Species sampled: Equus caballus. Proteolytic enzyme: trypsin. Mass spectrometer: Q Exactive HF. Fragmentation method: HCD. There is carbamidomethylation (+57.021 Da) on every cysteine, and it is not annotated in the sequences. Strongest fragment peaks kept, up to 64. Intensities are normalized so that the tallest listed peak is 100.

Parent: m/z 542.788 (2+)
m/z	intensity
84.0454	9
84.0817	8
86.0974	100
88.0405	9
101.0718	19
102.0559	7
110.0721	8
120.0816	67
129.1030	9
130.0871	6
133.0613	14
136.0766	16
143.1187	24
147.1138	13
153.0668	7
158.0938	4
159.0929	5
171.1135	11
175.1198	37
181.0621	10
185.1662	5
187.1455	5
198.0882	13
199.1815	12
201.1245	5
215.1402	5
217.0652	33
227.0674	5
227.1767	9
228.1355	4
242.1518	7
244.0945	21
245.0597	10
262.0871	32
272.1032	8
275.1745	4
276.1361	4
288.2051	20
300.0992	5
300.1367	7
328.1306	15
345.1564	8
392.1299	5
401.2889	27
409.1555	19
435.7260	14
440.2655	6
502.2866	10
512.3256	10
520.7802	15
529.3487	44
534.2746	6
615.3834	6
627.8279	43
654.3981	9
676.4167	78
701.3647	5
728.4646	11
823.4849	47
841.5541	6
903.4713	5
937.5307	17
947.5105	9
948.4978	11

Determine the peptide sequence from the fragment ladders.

Since the precursor at m/z 542.788 has charge 2+, its neutral mass is 1083.561 Da.

Start at 19.018 (water plus a proton) and follow the y series from the C-terminus:
y1 175.1198: +156.1020 = R
y2 288.2051: +113.0853 = L/I
y3 401.2889: +113.0838 = L/I
y4 529.3487: +128.0598 = Q
y5 676.4167: +147.0680 = F
y6 823.4849: +147.0682 = F
y7 937.5307: +114.0458 = N
Delta mass, final y ion to intact peptide (MH+): 147.04 = M(+15.99)

With a proton (1.007) as the starting point, the b ladder from the N-terminus reads:
b2 262.0871: +261.0798 = a mass that would fit C(+57.02) + T, or M(+15.99) + N
b3 409.1555: +147.0684 = F

The matching sequence is M(+15.99)NFFQLLR, which has a calculated mass of 1083.554 Da. The steps do not tell L from I, so the letters chosen there are not shown by the ladders.

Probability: 0.99
Peak identities: imm Q-NH3 at 84.05; imm L/I at 86.10; imm Q at 101.07; imm F at 120.08; y1-NH3 at 158.09; y1 at 175.12; b2-CH4SO at 198.09; internal-LL-CO at 199.18; internal-LL at 227.18; internal-QL at 242.15; b2-NH3 at 245.06; b2 at 262.09; internal-FQ at 276.14; y2 at 288.21; b3-CH4SO at 345.16; b3-NH3 at 392.13; y3 at 401.29; b3 at 409.16; y4-NH3 at 512.33; y4 at 529.35; parent-NH3++ at 534.27; y5 at 676.42; y6 at 823.48; y7 at 937.53